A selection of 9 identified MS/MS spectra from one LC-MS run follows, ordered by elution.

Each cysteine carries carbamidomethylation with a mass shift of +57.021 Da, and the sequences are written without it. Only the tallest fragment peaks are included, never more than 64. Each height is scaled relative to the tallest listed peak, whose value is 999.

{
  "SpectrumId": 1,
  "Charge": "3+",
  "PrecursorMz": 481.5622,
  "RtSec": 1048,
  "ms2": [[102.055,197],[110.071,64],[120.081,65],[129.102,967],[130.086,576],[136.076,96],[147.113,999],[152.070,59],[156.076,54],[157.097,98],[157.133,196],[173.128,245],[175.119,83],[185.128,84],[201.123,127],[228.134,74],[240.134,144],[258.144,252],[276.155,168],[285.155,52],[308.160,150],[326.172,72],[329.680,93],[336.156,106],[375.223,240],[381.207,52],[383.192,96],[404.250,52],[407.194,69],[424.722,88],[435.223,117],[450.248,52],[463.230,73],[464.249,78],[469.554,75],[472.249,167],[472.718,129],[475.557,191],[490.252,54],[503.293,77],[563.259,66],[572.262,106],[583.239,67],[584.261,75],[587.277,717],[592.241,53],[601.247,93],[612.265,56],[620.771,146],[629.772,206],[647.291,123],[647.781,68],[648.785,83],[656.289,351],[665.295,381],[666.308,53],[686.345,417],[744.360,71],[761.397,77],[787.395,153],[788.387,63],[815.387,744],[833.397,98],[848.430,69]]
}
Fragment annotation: 147.113 = y1 | 129.102 = y1-H2O | 130.086 = y1-NH3 | 665.295 = y11²⁺ | 656.289 = y11-H2O²⁺ | 258.144 = y2-H2O | 629.772 = y10²⁺ | 102.055 = E immonium | 157.133 = a2 | 475.557 = precursor-H2O³⁺ | 276.155 = y2 | 620.771 = y10-H2O²⁺ | 572.262 = y9²⁺ | 185.128 = b2 | 648.785 = b11²⁺ | 584.261 = b10²⁺ | 563.259 = y9-H2O²⁺ | 404.250 = y3
ID: LADKIEESDKEK with a calcium ion in place of two protons (+37.947 Da) (unlocalised)
Certainty: 90%
Alternative assignments: none found
Precursor neutral mass: 1441.665 Da

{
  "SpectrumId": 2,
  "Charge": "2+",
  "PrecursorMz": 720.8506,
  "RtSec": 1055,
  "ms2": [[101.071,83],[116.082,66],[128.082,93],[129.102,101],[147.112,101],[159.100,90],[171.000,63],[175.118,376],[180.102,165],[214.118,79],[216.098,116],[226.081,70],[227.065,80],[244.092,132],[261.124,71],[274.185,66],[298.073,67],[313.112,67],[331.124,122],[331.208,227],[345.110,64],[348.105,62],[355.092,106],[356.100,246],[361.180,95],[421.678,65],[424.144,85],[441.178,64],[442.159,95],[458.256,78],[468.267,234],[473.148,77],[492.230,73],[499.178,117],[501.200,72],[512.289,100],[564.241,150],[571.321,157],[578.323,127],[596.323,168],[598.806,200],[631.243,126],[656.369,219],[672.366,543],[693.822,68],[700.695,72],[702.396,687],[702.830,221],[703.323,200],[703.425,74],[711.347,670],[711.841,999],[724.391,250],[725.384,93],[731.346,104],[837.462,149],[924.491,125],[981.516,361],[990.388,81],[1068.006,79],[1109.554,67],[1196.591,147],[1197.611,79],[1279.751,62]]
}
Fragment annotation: 711.841 = precursor-NH3²⁺ | 711.347 = precursor-H2O²⁺ | 175.118 = y1 | 981.516 = y9 | 724.391 = y6 | 468.267 = y4 | 331.208 = y3 | 598.806 = y11²⁺ | 596.323 = y5 | 837.462 = y7 | 1196.591 = y11 | 244.092 = b2 | 924.491 = y8 | 331.124 = b3 | 499.178 = b5-NH3 | 216.098 = a2 | 442.159 = b4-NH3 | 101.071 = a1 | 227.065 = b2-NH3 | 226.081 = b2-H2O | 313.112 = b3-H2O | 274.185 = y2 | 441.178 = b4-H2O
ID: QDSQGSLQQHGVR at M+1
Certainty: 90%
Alternative assignments: none found
Bonds covered: 11 of 12
Precursor neutral mass: 1439.687 Da (M+1 peak)

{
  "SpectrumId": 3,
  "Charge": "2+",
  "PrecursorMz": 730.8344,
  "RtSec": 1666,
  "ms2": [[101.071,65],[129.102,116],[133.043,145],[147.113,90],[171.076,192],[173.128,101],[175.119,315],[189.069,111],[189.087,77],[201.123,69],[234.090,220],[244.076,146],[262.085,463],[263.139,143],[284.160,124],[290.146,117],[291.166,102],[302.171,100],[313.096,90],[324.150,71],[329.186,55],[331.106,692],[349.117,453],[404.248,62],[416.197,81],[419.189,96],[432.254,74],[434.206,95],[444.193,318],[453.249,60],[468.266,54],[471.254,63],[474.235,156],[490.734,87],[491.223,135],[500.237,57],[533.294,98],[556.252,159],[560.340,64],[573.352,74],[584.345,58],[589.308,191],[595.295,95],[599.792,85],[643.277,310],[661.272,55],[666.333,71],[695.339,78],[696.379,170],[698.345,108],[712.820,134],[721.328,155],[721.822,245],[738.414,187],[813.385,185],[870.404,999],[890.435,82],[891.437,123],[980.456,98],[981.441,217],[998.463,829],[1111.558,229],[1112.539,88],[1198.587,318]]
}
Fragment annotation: 870.404 = y8 | 998.463 = y9 | 331.106 = b3-H2O | 262.085 = b2 | 349.117 = b3 | 444.193 = b4-H2O | 1198.587 = y11 | 175.119 = y1 | 643.277 = y5 | 721.822 = precursor-NH3²⁺ | 1111.558 = y10 | 234.090 = a2 | 981.441 = y9-NH3 | 171.076 = internal TS-H2O | 813.385 = y7 | 556.252 = y4 | 721.328 = precursor-H2O²⁺ | 244.076 = b2-H2O | 133.043 = a1 | 491.223 = y9-NH3²⁺ | 284.160 = internal TSI-H2O | 290.146 = y2 | 173.128 = internal SI-CO | 302.171 = internal TSI | 980.456 = y9-H2O | 419.189 = y3 | 490.734 = y9-H2O²⁺ | 599.792 = y11²⁺ | 189.087 = internal TS | 201.123 = internal SI | 101.071 = Q immonium
ID: CTSIQGGLSHEDR at M+1
Certainty: 99%
Alternative assignments: none found
Bonds covered: 10 of 12
Precursor neutral mass: 1459.654 Da (M+1 peak)

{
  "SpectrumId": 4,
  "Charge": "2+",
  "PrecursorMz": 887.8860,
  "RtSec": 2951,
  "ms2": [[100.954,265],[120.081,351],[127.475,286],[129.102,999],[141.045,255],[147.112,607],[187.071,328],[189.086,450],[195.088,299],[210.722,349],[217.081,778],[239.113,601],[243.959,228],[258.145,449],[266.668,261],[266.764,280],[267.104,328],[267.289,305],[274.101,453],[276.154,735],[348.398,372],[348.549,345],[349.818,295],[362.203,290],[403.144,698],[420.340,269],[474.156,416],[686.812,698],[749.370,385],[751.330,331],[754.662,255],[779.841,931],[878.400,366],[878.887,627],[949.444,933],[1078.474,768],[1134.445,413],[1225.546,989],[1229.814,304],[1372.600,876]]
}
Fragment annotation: 129.102 = y1-H2O | 1225.546 = y10 | 949.444 = y8 | 779.841 = y13²⁺ | 1372.600 = y11 | 217.081 = b2 | 1078.474 = y9 | 276.154 = y2 | 403.144 = b4 | 686.812 = y11²⁺ | 878.887 = precursor-H2O²⁺ | 147.112 = y1 | 274.101 = b3 | 189.086 = a2 | 258.145 = y2-H2O | 749.370 = y6 | 878.400 = y7 | 120.081 = F immonium | 751.330 = y12²⁺ | 187.071 = internal EG
ID: SEGQ[Deamidated]FFEAEKESEEK
Certainty: 99%
Alternative assignments: none found
Bonds covered: 10 of 14
Precursor neutral mass: 1773.757 Da

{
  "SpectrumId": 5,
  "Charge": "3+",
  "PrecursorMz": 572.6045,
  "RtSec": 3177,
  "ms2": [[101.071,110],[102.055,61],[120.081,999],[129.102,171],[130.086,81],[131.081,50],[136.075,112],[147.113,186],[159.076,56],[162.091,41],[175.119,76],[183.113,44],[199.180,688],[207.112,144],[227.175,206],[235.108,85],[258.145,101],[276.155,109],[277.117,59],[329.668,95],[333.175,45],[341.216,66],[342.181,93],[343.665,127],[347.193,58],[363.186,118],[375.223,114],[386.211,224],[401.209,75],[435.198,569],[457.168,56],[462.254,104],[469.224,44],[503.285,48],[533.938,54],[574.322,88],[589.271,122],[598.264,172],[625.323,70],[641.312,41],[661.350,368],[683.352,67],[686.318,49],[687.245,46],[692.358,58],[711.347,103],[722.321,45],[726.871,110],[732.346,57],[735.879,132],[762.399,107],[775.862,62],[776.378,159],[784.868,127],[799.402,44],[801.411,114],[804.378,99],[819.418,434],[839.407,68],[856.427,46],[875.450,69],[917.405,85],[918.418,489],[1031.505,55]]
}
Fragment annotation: 120.081 = F immonium | 819.418 = y8 | 661.350 = y6 | 147.113 = y1 | 598.264 = b11-H2O²⁺ | 129.102 = y1-H2O | 207.112 = a2 | 735.879 = y14-H3PO4²⁺ | 784.868 = y14²⁺ | 343.665 = b6-H3PO4²⁺ | 589.271 = b5-H3PO4 | 375.223 = y3 | 801.411 = y8-H2O | 101.071 = Q immonium | 276.155 = y2 | 762.399 = y7 | 258.145 = y2-H2O | 574.322 = y5 | 235.108 = b2 | 130.086 = y1-NH3 | 401.209 = y8-H2O²⁺ | 775.862 = y14-H2O²⁺ | 102.055 = E immonium | 692.358 = y13-H3PO4²⁺ | 732.346 = y13-H2O²⁺ | 159.076 = internal GT | 131.081 = internal GT-CO | 686.318 = b6-H3PO4 | 503.285 = y4 | 687.245 = b5 | 856.427 = b8-H3PO4 | 799.402 = b7-H3PO4
ID: FSERS[Phospho]PLGTSAQVEK
Certainty: 95%
Alternative assignments: none found
Bonds covered: 11 of 14
Precursor neutral mass: 1714.792 Da

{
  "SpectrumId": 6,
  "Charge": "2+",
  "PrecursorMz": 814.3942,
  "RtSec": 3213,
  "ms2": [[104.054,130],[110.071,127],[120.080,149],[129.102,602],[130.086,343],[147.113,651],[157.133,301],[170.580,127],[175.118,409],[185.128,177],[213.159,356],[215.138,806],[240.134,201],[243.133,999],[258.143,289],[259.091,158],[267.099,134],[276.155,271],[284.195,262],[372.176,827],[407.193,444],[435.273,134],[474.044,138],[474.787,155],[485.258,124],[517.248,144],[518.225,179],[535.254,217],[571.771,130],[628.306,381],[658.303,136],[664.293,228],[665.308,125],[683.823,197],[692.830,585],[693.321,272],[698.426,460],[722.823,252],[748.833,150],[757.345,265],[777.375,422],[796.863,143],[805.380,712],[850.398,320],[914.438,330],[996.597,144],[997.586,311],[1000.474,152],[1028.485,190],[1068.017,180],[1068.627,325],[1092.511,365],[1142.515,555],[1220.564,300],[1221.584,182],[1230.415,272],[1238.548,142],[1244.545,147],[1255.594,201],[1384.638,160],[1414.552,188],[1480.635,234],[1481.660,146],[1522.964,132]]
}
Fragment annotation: 243.133 = b2 | 372.176 = b3 | 215.138 = a2 | 805.380 = precursor-NH3²⁺ | 147.113 = y1 | 129.102 = y1-H2O | 692.830 = y11²⁺ | 1142.515 = y9 | 407.193 = y3 | 777.375 = y6 | 628.306 = y10²⁺ | 1092.511 = b9 | 130.086 = y1-NH3 | 914.438 = y7 | 850.398 = b7 | 258.143 = y2-H2O | 276.155 = y2 | 757.345 = y12²⁺ | 664.293 = y5 | 535.254 = y4 | 1255.594 = y10 | 683.823 = y11-H2O²⁺ | 1028.485 = y8 | 518.225 = y4-NH3 | 1384.638 = y11 | 259.091 = internal EE | 748.833 = y12-NH3²⁺ | 517.248 = y4-H2O | 571.771 = y9²⁺ | 104.054 = M immonium | 110.071 = H immonium | 485.258 = b4
ID: LEELNNHLEQMEK at M+1
Certainty: 99%
Alternative assignments: none found
Bonds covered: 12 of 12
Precursor neutral mass: 1626.774 Da (M+1 peak)

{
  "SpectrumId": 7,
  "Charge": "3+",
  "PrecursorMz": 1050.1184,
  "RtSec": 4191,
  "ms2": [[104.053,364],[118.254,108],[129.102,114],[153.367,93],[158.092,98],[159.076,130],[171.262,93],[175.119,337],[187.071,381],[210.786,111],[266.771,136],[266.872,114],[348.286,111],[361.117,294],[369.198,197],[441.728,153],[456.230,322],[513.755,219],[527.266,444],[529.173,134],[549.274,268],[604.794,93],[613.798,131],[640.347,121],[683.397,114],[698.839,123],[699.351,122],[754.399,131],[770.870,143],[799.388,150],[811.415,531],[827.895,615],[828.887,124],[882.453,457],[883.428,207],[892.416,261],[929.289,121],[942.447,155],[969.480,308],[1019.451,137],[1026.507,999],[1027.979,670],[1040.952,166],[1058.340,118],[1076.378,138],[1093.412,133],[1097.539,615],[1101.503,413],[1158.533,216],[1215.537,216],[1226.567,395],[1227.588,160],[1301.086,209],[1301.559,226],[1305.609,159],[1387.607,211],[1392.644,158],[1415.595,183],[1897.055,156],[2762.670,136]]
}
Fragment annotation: 1026.507 = y11 | 1027.979 = y23²⁺ | 827.895 = y19²⁺ | 1097.539 = y12 | 811.415 = y8 | 882.453 = y9 | 527.266 = y5 | 1101.503 = y24²⁺ | 1226.567 = y13 | 187.071 = b2 | 104.053 = M immonium | 175.119 = y1 | 456.230 = y4 | 969.480 = y10 | 361.117 = internal MGGD | 549.274 = y12²⁺ | 892.416 = y20²⁺ | 513.755 = y11²⁺ | 1215.537 = y26²⁺ | 1158.533 = y25²⁺ | 1301.086 = y28²⁺ | 369.198 = y3 | 1415.595 = y31²⁺ | 441.728 = y9²⁺ | 799.388 = y18²⁺ | 770.870 = y17²⁺ | 1076.378 = b11-NH3 | 1019.451 = y23-NH3²⁺ | 529.173 = b6-H2O | 1093.412 = b11 | 754.399 = y7 | 613.798 = y13²⁺ | 159.076 = a2 | 698.839 = y15²⁺ | 640.347 = y6 | 929.289 = b10-NH3 | 158.092 = y1-NH3 | 604.794 = y13-H2O²⁺
ID: GEMGGDGNNNFGDVEGGGSGLEAGSAGNLASGHR at M+1
Certainty: 98%
Alternative assignments: none found
Bonds covered: 24 of 33
Precursor neutral mass: 3147.333 Da (M+1 peak)

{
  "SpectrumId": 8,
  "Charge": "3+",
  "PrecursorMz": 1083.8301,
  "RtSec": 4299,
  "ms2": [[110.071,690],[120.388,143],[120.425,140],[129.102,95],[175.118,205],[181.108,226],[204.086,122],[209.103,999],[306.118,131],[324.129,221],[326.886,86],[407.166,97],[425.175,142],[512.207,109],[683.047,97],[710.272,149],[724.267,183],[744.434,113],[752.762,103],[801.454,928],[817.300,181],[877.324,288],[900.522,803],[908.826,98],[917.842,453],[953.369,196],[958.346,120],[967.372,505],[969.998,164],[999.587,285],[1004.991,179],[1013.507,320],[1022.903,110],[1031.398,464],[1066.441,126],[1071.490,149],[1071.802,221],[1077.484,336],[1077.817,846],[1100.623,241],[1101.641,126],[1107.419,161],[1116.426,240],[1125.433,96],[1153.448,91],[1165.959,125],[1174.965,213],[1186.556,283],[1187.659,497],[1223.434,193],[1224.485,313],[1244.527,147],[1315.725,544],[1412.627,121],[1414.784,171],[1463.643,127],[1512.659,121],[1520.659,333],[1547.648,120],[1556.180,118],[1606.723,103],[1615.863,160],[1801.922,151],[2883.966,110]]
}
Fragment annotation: 209.103 = b2 | 801.454 = y8 | 1077.817 = precursor-NH3³⁺ | 900.522 = y9 | 110.071 = H immonium | 1315.725 = y13 | 967.372 = b19²⁺ | 1187.659 = y12 | 1031.398 = b20²⁺ | 917.842 = b18²⁺ | 1077.484 = precursor-H2O³⁺ | 1520.659 = y30²⁺ | 1013.507 = y20²⁺ | 1224.485 = b24²⁺ | 877.324 = b8 | 999.587 = y10 | 1186.556 = y24²⁺ | 1100.623 = y11 | 1116.426 = b22-H2O²⁺ | 181.108 = a2 | 324.129 = b3 | 1174.965 = b23²⁺ | 175.118 = y1 | 1223.434 = b12 | 724.267 = b14²⁺ | 817.300 = b16²⁺ | 1004.991 = y20-NH3²⁺ | 1414.784 = y14 | 969.998 = y19²⁺ | 1615.863 = y16 | 1801.922 = y18 | 425.175 = b4 | 306.118 = b3-H2O | 1165.959 = b23-H2O²⁺ | 204.086 = b4-H2O²⁺ | 1412.627 = y28²⁺ | 958.346 = b19-H2O²⁺ | 1556.180 = y31²⁺ | 744.434 = y7 | 1022.903 = b20-NH3²⁺ | 512.207 = b5 | 908.826 = b18-H2O²⁺ | 407.166 = b4-H2O | 1125.433 = b22²⁺
ID: HADTSSYDSSGDSHGESNVQSTVVGGTLNAIR at M+1
Certainty: 99%
Alternative assignments: none found
Bonds covered: 19 of 31
Precursor neutral mass: 3248.468 Da (M+1 peak)

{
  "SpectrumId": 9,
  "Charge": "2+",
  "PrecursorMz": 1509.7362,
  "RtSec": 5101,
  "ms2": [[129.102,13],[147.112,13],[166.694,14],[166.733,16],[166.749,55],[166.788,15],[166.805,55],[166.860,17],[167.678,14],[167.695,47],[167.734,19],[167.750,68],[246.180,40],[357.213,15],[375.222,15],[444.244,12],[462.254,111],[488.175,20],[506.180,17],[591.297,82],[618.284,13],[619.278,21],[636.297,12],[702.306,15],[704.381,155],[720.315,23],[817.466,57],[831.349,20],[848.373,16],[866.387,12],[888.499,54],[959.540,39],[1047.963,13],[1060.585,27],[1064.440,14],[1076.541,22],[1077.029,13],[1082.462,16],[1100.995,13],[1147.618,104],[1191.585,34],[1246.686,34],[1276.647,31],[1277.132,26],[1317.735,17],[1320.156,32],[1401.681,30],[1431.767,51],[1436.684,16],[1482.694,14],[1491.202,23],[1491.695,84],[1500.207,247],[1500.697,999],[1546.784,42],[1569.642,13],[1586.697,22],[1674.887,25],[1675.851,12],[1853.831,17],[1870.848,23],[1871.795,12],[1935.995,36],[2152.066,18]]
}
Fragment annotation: 704.381 = y6 | 462.254 = y4 | 1147.618 = y11 | 591.297 = y5 | 817.466 = y7 | 888.499 = y8 | 1431.767 = y14 | 1546.784 = y15 | 246.180 = y2 | 959.540 = y9 | 1935.995 = y19 | 1191.585 = y23²⁺ | 1246.686 = y12 | 1320.156 = y26²⁺ | 1276.647 = y25²⁺ | 1401.681 = y27²⁺ | 1060.585 = y10 | 1674.887 = y16 | 720.315 = b7-NH3 | 1870.848 = b18 | 1076.541 = y21²⁺ | 1586.697 = b15 | 2152.066 = y21 | 1853.831 = b18-NH3 | 1082.462 = b10 | 1436.684 = y28-NH3²⁺ | 848.373 = b8-H2O | 357.213 = y3-H2O | 375.222 = y3 | 1100.995 = b22²⁺ | 129.102 = y1-H2O | 618.284 = b6-H2O | 147.112 = y1 | 444.244 = y4-H2O | 866.387 = b8 | 636.297 = b6
ID: QSYSGLTESEGGFKDNAVSTAAILESEVK at M+1
Certainty: 99%
Alternative assignments: none found
Bonds covered: 21 of 28
Precursor neutral mass: 3017.458 Da (M+1 peak)

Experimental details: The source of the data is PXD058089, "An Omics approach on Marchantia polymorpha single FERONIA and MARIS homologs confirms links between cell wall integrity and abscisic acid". Material from Marchantia polymorpha was analysed. Experimental condition: run type: fraction series; material: thallus with rhizoids; pooled conditions: Tak-1, Tak-2, Mpfer-1, Mpmri-1; extract: strong cation exchange fractionation; fraction: SCX fraction 7. Enzyme: trypsin. Instrument and fragmentation method: Q Exactive Plus, HCD.